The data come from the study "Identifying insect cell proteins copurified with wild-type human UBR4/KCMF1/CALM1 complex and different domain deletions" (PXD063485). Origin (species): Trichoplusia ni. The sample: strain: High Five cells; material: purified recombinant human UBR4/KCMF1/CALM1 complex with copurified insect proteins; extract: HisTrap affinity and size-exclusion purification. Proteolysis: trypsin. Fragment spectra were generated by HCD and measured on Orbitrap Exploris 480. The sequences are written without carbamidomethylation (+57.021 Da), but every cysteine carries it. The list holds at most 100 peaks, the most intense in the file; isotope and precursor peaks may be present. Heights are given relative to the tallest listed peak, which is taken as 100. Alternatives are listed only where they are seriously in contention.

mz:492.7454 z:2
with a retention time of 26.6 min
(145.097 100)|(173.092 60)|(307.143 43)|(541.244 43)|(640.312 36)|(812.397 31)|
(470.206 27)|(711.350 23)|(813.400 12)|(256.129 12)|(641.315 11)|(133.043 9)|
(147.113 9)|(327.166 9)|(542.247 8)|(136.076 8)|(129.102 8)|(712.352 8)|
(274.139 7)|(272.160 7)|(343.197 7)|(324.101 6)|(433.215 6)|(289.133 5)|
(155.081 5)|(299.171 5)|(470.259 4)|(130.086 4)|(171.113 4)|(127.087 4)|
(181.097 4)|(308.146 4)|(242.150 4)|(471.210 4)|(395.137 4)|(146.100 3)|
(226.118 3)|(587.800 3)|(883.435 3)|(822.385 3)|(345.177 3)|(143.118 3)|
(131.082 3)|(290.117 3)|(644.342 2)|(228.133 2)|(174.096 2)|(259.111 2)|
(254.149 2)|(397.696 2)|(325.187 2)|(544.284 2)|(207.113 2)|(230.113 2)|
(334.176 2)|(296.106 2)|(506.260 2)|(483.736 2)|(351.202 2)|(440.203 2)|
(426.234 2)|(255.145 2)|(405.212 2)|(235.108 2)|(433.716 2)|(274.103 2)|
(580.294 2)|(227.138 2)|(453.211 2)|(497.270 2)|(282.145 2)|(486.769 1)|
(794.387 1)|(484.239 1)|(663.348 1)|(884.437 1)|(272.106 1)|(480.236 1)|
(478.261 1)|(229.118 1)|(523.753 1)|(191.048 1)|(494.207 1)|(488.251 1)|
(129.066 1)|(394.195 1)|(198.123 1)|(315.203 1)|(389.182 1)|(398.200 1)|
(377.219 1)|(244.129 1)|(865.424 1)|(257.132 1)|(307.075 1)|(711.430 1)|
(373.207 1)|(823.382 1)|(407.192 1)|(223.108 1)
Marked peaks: y1 +K (147.113), y2 +C (307.143), y3 +Y (470.206), y4 +A (541.244), y5 +V (640.312), y6 +A (711.350), y7 +T (812.397), y8 +A (883.435), b2 +TA (173.092), b3 +T (274.139), b4 +A (345.177), y1-H2O (129.102), y1-NH3 (130.086), y2-H2O (289.133), y2-NH3 (290.117), y7-H2O (794.387), y7-H2O 2+ (397.696), y8-H2O (865.424), y8-H2O 2+ (433.215), b2-H2O (155.081), b3-H2O (256.129), b4-H2O (327.166), b5-H2O (426.234), b6-H2O (497.270), a2 (145.097), precursor-H2O 2+ (483.736), int AV-CO (143.118), int AV (171.113), int AY-CO (207.113), int ATA-H2O (226.118), int AY (235.108), int AVA (242.150), int ATA (244.129), int TAV-H2O (254.149), int TAV (272.160), int YC-CO (296.106), int YC (324.101), int VAY (334.176), int ATAV (343.197), int AYC (395.137), int AVAY (405.212), int VAYC (494.207), imm C(cam) (133.043), imm Y (136.076), a2 isotope (146.100), b2 isotope (174.096), b3-H2O isotope (257.132), y2 isotope (308.146), y7-H2O 2+ isotope (398.200), y8-H2O 2+ isotope (433.716), y3 isotope (471.210), precursor-H2O 2+ isotope (484.239), y4 isotope (542.247), y5 isotope (641.315), y6 isotope (712.352), y7 isotope (813.400), y8 isotope (884.437)
Candidate peptides:
  TATAVAYCK | very strong
Modifications: only the fixed ones
Calculated monoisotopic mass: 983.4746 Da
Precursor mass error: +1.7 ppm
Explained intensity: 88%
Bonds covered: 8 of 8
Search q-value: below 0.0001
Species: Trichoplusia ni
Observed mass: 983.476 Da